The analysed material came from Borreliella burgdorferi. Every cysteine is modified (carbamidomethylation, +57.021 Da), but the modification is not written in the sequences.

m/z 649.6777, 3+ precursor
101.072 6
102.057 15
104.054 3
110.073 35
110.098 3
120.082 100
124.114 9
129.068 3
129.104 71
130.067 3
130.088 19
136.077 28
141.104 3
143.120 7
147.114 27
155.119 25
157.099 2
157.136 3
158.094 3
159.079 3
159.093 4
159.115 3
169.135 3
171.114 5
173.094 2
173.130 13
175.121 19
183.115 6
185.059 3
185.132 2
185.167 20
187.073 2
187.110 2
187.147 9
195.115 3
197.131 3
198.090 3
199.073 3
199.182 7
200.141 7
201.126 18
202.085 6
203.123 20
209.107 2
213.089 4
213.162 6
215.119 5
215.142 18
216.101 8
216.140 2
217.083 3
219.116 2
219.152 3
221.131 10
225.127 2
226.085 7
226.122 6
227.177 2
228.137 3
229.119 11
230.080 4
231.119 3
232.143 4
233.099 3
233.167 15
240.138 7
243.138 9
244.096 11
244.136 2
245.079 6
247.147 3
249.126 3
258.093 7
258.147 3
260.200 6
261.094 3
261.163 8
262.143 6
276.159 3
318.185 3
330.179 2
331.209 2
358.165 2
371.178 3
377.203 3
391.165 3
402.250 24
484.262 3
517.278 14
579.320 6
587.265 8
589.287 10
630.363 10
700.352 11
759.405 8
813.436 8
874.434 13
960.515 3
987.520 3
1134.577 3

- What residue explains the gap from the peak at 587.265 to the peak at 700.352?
  The distance between the peaks is 113.087, which fits the residue mass of leucine or isoleucine (L/I), 113.084.

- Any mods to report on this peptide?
  No modifications to list.

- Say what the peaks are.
  175.121 (y1), 232.143 (y2), 331.209 (y3), 402.250 (y4), 517.278 (y5), 630.363 (y6), 759.405 (y7), 874.434 (y8), 987.520 (y9), 1134.577 (y10), 330.179 (b3), 587.265 (b5), 700.352 (b6), 813.436 (b7), 960.515 (b8), 158.094 (y1-NH3), 215.119 (y2-NH3), 226.122 (b2-NH3), 228.137 (internal-AVG), 358.165 (internal-IDE), 371.178 (internal-PCI), 484.262 (internal-PCII), 102.057 (imm(E)), 120.082 (imm(F))

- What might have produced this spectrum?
    KNSPCIIFIDELDAVGR | 99%

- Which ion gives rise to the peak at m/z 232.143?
  The ion at m/z 232.143 is y2, corresponding to the last 2 residues (GR), charge 1+.

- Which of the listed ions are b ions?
  b3, b5, b6, b7 and b8.

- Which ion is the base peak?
  The peak at m/z 120.082 is the ion imm(F), which here means the immonium ion of phenylalanine.

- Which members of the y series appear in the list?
  y1, y2, y3, y4, y5, y6, y7, y8, y9 and y10.